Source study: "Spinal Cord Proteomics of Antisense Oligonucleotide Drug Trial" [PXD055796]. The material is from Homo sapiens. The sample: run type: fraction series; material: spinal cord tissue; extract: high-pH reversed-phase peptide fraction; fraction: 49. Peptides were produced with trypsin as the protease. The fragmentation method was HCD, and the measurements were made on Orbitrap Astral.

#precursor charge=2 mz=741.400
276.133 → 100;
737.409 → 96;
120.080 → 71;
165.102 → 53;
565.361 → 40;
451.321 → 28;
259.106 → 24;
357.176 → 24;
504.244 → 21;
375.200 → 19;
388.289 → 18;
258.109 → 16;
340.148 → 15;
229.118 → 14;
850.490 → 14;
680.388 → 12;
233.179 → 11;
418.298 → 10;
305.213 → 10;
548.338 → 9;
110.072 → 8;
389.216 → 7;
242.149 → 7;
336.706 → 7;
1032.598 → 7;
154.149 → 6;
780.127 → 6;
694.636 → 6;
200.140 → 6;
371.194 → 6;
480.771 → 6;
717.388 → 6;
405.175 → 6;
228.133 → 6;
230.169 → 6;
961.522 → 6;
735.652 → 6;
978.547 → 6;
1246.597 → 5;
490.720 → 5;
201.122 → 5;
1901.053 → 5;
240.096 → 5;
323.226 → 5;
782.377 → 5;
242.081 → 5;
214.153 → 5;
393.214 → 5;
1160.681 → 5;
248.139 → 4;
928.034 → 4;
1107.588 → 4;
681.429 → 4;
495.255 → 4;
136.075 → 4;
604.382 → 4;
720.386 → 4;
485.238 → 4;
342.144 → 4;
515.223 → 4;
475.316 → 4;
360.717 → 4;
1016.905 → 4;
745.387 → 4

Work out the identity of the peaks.
451.321 -> y1; 565.361 -> y2; 680.388 -> y3; 737.409 -> y4; 850.490 -> y5; 978.547 -> y6; 1107.588 -> y7; 276.133 -> b2; 375.200 -> b3; 504.244 -> b4; 745.387 -> b6; 548.338 -> y2-17; 720.386 -> y4-17; 961.522 -> y6-17; 480.771 -> y6-18^2+; 259.106 -> b2-17; 248.139 -> a2; 717.388 -> a6; 200.140 -> QV-28 internal; 201.122 -> VE-28 internal; 214.153 -> QI-28 internal; 228.133 -> QV internal; 229.118 -> VE internal; 240.096 -> EQ-18 internal; 242.149 -> QI internal; 258.109 -> EQ internal; 357.176 -> QVE internal; 371.194 -> EQI internal; 120.080 -> F immonium; 305.213 -> whole tag

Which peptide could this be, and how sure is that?
FQVEQIGDNK[+304.2071]
Reliability: confident
Other candidates: none

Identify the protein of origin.
Dystonin (DST, Q03001), residues 7295 to 7304.

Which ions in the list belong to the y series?
y1, y2, y3, y4, y5, y6 and y7.

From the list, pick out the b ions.
b2, b3, b4 and b6.